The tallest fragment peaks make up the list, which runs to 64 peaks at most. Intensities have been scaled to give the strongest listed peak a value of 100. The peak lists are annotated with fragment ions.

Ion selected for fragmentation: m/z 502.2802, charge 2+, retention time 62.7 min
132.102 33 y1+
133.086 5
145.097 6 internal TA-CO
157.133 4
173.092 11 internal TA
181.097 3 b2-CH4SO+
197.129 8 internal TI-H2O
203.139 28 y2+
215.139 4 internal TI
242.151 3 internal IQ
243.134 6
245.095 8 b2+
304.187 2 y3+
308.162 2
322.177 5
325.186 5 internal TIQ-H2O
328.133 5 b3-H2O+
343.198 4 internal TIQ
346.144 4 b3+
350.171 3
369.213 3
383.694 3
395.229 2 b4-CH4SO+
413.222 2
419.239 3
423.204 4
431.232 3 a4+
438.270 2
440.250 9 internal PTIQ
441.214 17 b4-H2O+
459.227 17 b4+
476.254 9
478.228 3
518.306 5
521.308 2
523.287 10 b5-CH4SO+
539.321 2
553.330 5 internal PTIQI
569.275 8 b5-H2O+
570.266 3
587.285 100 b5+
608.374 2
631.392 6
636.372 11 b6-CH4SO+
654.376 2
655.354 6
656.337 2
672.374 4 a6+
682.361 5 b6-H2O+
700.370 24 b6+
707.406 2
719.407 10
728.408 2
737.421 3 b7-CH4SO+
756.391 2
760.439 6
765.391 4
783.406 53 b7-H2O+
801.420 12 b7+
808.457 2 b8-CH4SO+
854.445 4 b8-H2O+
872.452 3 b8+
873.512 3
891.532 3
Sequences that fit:
1. M[Oxidation]PTIQITAL [almost certain]
Elemental formula: C44H78N10O14S; Calculated mass: 1002.5420 Da; Precursor mass error: +3.9 ppm; Explained intensity: 78%; Observed mass: 1002.546 Da; Residues the ladder does not order: M1-P2

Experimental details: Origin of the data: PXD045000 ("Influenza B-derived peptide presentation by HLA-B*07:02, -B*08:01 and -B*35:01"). The sample was sourced from Homo sapiens. Sample details: strain: C1R.B*35:01; material: B-lymphoblastoid cells; genotype: transfected with HLA-B*35:01; treatment: uninfected; extract: HLA class I peptides immunopurified with W6/32 antibody; fraction: pool 9. No enzymatic digestion preceded the measurement of these peptides. The instrument in this experiment was Q Exactive.